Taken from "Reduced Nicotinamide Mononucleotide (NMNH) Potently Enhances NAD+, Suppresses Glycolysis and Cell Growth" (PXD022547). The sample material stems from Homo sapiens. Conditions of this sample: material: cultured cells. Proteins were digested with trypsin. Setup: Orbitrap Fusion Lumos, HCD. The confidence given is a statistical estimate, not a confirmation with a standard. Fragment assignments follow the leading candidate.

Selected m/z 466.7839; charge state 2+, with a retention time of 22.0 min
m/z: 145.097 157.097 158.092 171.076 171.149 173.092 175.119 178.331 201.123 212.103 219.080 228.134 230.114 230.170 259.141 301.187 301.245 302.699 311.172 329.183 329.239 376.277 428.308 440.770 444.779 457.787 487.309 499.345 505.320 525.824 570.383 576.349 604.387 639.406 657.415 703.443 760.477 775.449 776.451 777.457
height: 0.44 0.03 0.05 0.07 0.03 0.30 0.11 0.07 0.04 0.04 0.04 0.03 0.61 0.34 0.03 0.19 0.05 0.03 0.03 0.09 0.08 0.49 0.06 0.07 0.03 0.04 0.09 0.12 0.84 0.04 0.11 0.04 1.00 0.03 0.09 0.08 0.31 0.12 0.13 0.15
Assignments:
376.277,y1
505.320,y2
604.387,y3
760.477,y5
173.092,b2
230.114,b3
329.183,b4
487.309,y2-H2O
212.103,b3-H2O
311.172,b4-H2O
145.097,a2
301.187,a4
157.097,int. GV
228.134,int. AGV
230.170,intact tag
Ranked matches:
1) TAGVVEK(+229.16) [confident]
Formula: C38[13C]4H74N9[15N]O13 | Error: -1.0 ppm | Backbone bonds with an ion: 5 of 6 | Source protein: Surfeit locus protein 6 (SURF6, O75683) | Residues: 311-317 | Taxon: Homo sapiens | Residues whose order the peaks leave open: T1-A2